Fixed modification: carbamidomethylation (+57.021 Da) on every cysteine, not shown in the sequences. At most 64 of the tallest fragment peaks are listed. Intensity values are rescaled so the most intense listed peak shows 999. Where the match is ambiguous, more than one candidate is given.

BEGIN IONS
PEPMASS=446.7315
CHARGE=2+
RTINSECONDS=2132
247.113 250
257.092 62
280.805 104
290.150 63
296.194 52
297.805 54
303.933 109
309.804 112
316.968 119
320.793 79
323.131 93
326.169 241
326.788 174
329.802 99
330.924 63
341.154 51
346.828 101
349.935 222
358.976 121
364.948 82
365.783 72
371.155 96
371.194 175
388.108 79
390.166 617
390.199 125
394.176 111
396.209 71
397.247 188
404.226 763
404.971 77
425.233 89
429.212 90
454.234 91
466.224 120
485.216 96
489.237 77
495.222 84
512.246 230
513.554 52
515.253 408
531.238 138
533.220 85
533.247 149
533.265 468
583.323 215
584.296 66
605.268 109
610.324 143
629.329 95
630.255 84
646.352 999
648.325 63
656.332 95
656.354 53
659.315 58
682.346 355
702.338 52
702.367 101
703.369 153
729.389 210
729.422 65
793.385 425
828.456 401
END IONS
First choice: VM[Oxidation]LEWAK, strong
Molecular formula: C41H65N9O11S
Theoretical neutral mass: 891.4524 Da
Precursor error: -4.5 ppm
Matched intensity: 42%
Cleavages seen: 4 of 6
Measured neutral mass: 891.448 Da
Order taken from the database: W5-K7
Ions assigned:
646.352: y5
404.226: y3
390.166: internal-M[Oxidation]LE
533.265: y4
793.385: y6
515.253: y4-H2O
247.113: b2
729.389: y6-CH4SO
629.329: y5-NH3
429.212: internal-LEW
489.237: b4
296.194: b3-CH4SO

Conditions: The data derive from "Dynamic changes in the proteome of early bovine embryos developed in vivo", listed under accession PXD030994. Sample: Bos taurus. The proteins underwent trypsin digestion. Data were collected on timsTOF Pro.